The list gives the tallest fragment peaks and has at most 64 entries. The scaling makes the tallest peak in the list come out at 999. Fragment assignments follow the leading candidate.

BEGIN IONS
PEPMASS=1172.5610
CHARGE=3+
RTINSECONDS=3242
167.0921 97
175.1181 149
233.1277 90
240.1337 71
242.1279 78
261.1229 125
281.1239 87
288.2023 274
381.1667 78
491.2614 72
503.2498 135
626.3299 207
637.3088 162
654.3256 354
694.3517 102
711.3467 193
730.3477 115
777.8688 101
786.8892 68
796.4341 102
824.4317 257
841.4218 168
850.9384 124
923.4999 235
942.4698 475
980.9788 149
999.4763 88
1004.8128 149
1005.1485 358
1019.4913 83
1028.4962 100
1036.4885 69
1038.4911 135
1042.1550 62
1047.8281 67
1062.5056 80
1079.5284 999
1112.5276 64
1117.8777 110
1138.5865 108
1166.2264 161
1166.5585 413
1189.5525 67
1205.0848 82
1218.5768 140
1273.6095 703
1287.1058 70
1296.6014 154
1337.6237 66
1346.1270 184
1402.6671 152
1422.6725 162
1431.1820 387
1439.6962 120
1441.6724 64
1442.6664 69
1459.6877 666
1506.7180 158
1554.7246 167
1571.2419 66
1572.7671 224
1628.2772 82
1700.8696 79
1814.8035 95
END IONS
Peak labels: 175.1181: y1, 288.2023: y2, 694.3517: y5, 841.4218: y6, 942.4698: y7, 1079.5284: y8, 1402.6671: y10, 1189.5525: y17++, 1628.2772: y25++, 261.1229: b2, 503.2498: b4, 923.4999: b8, 1138.5865: b10, 1439.6962: b12, 1554.7246: b13, 777.8688: b13++, 1814.8035: b15, 1062.5056: y8-NH3, 654.3256: b11-NH3++, 1422.6725: b12-NH3, 711.3467: b12-H2O++, 233.1277: a2, 1166.5585: p-H2O+++
Candidates:
1) YPIEHGIITNWDDMEK(cm)IWHHTFYNELR	likely, 70%
2) something else	long shot, 30%
Precursor neutral mass: 3514.661 Da

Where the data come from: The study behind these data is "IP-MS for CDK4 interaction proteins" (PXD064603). Taxonomy: Homo sapiens. Recorded for this sample: strain: HEK-293T; material: cells; genotype: Flag empty vector; treatment: anti-Flag immunoprecipitation; time: 48 h after transfection; extract: Flag M2-agarose pull-down, SDS-PAGE. Proteins were cut into peptides with trypsin. Data were collected with HCD fragmentation on Orbitrap Fusion Lumos.